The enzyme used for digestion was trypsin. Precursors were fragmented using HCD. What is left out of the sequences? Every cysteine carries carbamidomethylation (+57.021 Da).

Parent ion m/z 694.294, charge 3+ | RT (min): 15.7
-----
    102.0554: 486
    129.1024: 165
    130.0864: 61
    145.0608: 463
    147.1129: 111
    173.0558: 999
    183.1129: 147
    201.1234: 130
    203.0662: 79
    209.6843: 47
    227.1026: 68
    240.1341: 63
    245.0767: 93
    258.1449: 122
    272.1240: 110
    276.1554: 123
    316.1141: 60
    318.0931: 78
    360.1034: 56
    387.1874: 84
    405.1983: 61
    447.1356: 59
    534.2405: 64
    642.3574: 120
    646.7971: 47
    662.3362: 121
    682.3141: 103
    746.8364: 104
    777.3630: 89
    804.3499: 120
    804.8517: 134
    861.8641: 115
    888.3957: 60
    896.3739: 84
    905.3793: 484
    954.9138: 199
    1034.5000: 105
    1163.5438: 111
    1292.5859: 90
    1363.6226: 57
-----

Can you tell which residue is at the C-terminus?
Lysine [K].

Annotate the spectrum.
147.1129 = y1 +K, 276.1554 = y2 +E, 405.1983 = y3 +E, 534.2405 = y4 +E, 662.3362 = y5 +K, 777.3630 = y6 +D, 1034.5000 = y8 +KE, 1163.5438 = y9 +E, 1292.5859 = y10 +E, 646.7971 = y10++, 1363.6226 = y11 +A, 682.3141 = y11++, 746.8364 = y12++ +E, 804.3499 = y13++ +D, 861.8641 = y14++ +D, 905.3793 = y15++ +S, 954.9138 = y16++ +V, 173.0558 = b1 +[Carbamyl]-E, 272.1240 = b2 +V, 129.1024 = y1-H2O, 130.0864 = y1-NH3, 258.1449 = y2-H2O, 387.1874 = y3-H2O, 888.3957 = y7-H2O, 896.3739 = y15-H2O++, 145.0608 = a1, 203.0662 = SD internal, 245.0767 = DE internal, 316.1141 = DEA internal, 318.0931 = SDD internal, 360.1034 = DDE internal, 447.1356 = SDDE internal, 102.0554 = imm E, 804.8517 = y13++ M+1

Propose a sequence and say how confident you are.
[Carbamyl]-EVSDDEAEEKEDKEEEK
Confidence: 99%
Could also be: nothing close

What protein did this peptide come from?
Heat shock protein HSP 90-alpha (HSP90AA1, P07900), residues 229 to 245.

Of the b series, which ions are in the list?
b1 and b2.

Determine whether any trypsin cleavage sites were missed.
2, C-terminal to K10 and K13.

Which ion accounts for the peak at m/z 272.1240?
The signal at m/z 272.1240 is annotated b2: the first 2 residues (EV), charge 1+.